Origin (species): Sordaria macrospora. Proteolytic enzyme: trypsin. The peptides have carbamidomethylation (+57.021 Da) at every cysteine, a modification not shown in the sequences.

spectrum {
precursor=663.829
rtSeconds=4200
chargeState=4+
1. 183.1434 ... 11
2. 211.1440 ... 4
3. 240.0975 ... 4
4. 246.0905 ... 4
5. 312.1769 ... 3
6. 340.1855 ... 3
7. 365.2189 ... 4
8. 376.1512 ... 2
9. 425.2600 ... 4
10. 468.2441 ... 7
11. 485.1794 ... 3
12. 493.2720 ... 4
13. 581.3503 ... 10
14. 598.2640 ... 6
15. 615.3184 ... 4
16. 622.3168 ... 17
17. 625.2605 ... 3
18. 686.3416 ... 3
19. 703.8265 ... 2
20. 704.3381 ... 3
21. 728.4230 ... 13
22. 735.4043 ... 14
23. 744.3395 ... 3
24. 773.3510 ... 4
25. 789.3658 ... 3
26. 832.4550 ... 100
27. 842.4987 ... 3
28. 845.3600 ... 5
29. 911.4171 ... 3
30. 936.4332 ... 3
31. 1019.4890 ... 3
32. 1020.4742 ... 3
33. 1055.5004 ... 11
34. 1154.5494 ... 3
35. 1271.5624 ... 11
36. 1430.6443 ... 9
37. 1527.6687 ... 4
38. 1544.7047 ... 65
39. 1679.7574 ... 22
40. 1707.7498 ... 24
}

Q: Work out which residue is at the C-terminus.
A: Lysine, symbol K.

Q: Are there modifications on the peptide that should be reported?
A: No modification to report.

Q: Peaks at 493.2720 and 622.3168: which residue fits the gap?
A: The spacing comes out at 129.0448. That corresponds to glutamate (E), residue mass 129.0426.

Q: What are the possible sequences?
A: WSHDYRPLPYDGGYLPIEQFAK (0.99)

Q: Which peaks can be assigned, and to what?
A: int PL (211.1440); int PIE (340.1855); y3+ (365.2189); int PYD (376.1512); int PIEQ (468.2441); y4+ (493.2720); y5+ (622.3168); y6+ (735.4043); b12++ (744.3395); y7+ (832.4550); b6+ (845.3600); b8+ (1055.5004); b11+ (1430.6443); b13-NH3+ (1527.6687); b13+ (1544.7047); a14+ (1679.7574); b14+ (1707.7498)

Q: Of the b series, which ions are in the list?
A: b6, b8, b11, b12, b13 and b14.